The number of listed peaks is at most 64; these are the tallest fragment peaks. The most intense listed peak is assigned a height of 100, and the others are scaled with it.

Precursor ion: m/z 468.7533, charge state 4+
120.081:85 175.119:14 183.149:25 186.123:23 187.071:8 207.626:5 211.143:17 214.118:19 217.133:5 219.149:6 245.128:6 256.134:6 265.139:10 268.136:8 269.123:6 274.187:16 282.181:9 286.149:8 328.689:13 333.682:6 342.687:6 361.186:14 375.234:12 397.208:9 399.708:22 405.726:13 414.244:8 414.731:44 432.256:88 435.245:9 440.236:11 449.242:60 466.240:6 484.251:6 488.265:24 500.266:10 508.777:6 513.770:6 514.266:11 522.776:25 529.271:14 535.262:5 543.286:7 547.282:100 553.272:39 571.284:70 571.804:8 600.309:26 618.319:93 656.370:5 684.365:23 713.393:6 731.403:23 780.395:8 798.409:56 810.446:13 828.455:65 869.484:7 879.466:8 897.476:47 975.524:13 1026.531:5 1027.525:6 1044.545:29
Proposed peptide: ERPTSLNVFPLADGTVR
Probability: 99%
Alternative assignments: none close
PTMs: none | Calculated mass: 1870.9901 Da | Mass error: -3.2 ppm | Order not shown by the fragments: E1-R2, P3-T4
What each peak is: 547.282 = y5+ | 618.319 = y6+ | 432.256 = y4+ | 120.081 = Imm-F | 571.284 = b5+ | 828.455 = y8+ | 449.242 = b8++ | 798.409 = b7+ | 897.476 = b8+ | 414.731 = y8++ | 553.272 = b5-H2O+ | 1044.545 = b9+ | 600.309 = y6-H2O+ | 183.149 = internal PL-CO | 522.776 = b9++ | 488.265 = y9++ | 186.123 = internal NV-CO | 731.403 = y7+ | 684.365 = b6+ | 399.708 = b7++ | 214.118 = internal NV | 211.143 = internal PL | 274.187 = y2+ | 175.119 = y1+ | 529.271 = y5-H2O+ | 361.186 = internal NVF | 405.726 = y8-H2O++ | 975.524 = y9+ | 810.446 = y8-H2O+ | 375.234 = y3+ | 514.266 = b9-NH3++ | 440.236 = b8-H2O++ | 265.139 = y5-H2O++ | 397.208 = internal PLAD | 282.181 = internal PLA | 780.395 = b7-H2O+ | 414.244 = y4-H2O+ | 286.149 = b2+ | 187.071 = internal AD | 268.136 = b2-H2O+ | 879.466 = b8-H2O+ | 869.484 = a8+ | 543.286 = a5+ | 713.393 = y7-H2O+ | 513.770 = b9-H2O++ | 484.251 = b4+ | 269.123 = b2-NH3+ | 466.240 = b4-H2O+ | 342.687 = b6++ | 1027.525 = b9-NH3+ | 333.682 = b6-H2O++ | 245.128 = internal FP | 656.370 = a6+ | 207.626 = y4-H2O++ | 1026.531 = b9-H2O+ | 217.133 = internal FP-CO

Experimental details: Species: Homo sapiens. Enzyme: trypsin. Fragmentation used: HCD.